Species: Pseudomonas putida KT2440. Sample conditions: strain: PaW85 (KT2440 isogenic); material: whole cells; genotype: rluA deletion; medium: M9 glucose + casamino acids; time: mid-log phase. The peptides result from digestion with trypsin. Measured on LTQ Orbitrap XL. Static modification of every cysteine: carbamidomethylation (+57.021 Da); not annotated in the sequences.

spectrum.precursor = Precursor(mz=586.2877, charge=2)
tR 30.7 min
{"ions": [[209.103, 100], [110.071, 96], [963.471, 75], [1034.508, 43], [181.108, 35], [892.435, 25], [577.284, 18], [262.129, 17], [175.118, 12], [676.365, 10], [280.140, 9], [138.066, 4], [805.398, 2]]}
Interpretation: HAASEAETTVR - 99%
Formula: C47H78N16O19 | Intensity explained: 99% | Cleavages seen: 6 of 10 | From protein: Chemotaxis protein CheA (cheA, Q88EW4) | Position in protein: 354-364 | Organism: Pseudomonas putida | Observed mass: 1170.561 Da
Peaks accounted for: 110.07 [H immonium]; 175.12 [y1]; 181.11 [a2]; 209.10 [b2]; 262.13 [b3-H2O]; 280.14 [b3]; 577.28 [prec-H2O 2+]; 676.37 [y6]; 805.40 [y7]; 892.44 [y8]; 963.47 [y9]; 1034.51 [y10]